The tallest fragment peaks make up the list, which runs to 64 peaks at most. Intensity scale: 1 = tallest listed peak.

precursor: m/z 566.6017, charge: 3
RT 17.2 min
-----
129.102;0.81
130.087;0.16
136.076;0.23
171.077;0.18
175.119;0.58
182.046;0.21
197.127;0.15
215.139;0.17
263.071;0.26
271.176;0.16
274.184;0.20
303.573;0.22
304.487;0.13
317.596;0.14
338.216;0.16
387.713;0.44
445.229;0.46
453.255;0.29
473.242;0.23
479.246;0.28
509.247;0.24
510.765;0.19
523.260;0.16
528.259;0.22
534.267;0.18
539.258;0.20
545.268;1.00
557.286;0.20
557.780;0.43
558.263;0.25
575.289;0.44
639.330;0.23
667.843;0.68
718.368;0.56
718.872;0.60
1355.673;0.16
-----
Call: DM[+15.9949]TGKEDSYRGPAVR, probability 99%
Modifications: oxidation on M2; Chemical formula: C69H112N22O26S; Monoisotopic mass: 1696.7839 Da; Mass error: -0.4 ppm; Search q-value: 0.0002; Order taken from the database: S8-A13
Assigned peaks: 136.076 is imm Y, 175.119 is y1, 263.071 is b2, 274.184 is y2, 453.255 is y8²⁺, 479.246 is y13³⁺, 510.765 is y9²⁺, 528.259 is y14³⁺, 545.268 is prec-CH4SO³⁺, 575.289 is y10²⁺, 639.330 is y11²⁺, 667.843 is y12²⁺, 718.368 is y13²⁺, 718.872 is y13²⁺ isotope

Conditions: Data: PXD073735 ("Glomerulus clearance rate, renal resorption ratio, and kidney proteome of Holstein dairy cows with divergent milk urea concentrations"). Material from Bos taurus was analysed. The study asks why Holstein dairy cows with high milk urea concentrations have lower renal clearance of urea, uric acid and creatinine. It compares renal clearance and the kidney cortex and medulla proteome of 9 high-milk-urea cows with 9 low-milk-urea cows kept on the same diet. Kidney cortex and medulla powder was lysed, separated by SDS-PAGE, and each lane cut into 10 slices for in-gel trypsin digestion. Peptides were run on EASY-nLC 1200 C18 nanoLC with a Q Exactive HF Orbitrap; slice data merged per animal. Experimental condition: strain: German Holstein; material: kidney cortex and medulla; medium: total mixed ration, 15% crude protein. Cleavage enzyme: trypsin. MS used: Q Exactive HF.